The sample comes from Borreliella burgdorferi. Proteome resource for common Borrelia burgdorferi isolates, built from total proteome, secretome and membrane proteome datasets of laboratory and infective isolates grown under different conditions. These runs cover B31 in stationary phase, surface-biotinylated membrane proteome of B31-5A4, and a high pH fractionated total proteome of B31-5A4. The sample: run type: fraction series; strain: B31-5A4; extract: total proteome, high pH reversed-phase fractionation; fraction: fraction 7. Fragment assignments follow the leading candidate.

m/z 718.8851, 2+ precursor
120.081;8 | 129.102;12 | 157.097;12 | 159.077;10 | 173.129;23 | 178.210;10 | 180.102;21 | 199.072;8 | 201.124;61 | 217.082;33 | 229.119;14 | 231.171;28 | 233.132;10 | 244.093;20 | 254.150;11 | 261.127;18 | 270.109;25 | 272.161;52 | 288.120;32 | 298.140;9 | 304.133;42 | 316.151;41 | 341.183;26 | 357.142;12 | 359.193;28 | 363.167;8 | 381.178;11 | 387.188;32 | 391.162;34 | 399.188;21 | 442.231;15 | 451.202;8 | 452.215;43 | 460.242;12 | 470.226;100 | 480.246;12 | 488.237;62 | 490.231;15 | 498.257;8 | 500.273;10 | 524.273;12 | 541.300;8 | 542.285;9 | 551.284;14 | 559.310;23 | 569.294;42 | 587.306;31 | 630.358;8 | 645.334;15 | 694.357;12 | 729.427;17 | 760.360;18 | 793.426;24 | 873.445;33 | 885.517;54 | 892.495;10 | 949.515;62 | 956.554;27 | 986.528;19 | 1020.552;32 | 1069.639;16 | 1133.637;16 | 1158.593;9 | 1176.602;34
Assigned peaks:
694.357: y6
793.426: y7
892.495: y8
949.515: y9
1020.552: y10
1133.637: y11
157.097: b2
304.133: b3
630.358: y6-64
729.427: y7-64
885.517: y9-64
956.554: y10-64
1069.639: y11-64
129.102: a2
254.150: internal-AVT-18
272.161: internal-AVT
Top candidate: GVM[Oxidation]LAGVVTM[Oxidation]AVTR (confidence 99%)
Formula: C60H109N17O19S2
Bond coverage: 7 of 13
Precursor neutral mass: 1435.756 Da
Order taken from the database: G1-V2, T9-R14